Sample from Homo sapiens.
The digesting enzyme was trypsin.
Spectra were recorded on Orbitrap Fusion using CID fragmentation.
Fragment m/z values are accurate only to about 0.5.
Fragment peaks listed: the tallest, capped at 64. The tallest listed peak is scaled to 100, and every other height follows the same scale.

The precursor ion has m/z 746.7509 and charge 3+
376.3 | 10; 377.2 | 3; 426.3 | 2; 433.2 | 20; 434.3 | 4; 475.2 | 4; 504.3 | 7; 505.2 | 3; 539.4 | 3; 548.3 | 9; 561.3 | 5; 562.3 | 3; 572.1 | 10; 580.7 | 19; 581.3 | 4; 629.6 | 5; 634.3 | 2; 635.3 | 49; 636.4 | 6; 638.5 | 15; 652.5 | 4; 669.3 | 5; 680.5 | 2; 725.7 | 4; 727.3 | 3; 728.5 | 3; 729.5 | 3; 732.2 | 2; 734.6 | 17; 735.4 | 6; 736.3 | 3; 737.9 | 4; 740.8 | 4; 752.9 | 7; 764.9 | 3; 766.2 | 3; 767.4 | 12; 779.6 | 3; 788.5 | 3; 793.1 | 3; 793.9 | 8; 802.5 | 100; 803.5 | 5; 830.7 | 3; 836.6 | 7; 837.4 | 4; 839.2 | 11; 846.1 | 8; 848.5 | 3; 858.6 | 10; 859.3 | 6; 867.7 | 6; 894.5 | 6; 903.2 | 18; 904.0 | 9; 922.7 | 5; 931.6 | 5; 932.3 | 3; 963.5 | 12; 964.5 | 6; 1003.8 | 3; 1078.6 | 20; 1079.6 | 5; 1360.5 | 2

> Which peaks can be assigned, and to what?
* 376.3 = y1+ +K[TMT6plex]
* 548.3 = y3+ +GD
* 635.3 = y4+ +S
* 848.5 = y6+ +NV
* 580.7 = y9++ +PTN
* 638.5 = y10++ +D
* 793.9 = y13++ +DPV
* 426.3 = b2+ +[TMT6plex]-PV
* 539.4 = b3+ +I
* 652.5 = b4+ +L
* 767.4 = b5+ +D
* 433.2 = b6++ +P
* 963.5 = b7+ +V
* 1078.6 = b8+ +D
* 752.9 = b12++
* 802.5 = b13++ +V
* 846.1 = b14++ +S
* 572.1 = y9-H2O++ or y9-NH3++
* 377.2 = y1+ isotope
* 636.4 = y4+ isotope
* 964.5 = b7+ isotope
* 1079.6 = b8+ isotope

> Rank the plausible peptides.
[TMT6plex]-PVILDPVDPTNNVSGDK[TMT6plex]
Probability correct: 98%
Not ruled out: none close

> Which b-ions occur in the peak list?
b2, b3, b4, b5, b6, b7, b8, b12, b13 and b14.

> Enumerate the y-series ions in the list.
y1, y3, y4, y6, y9, y10 and y13.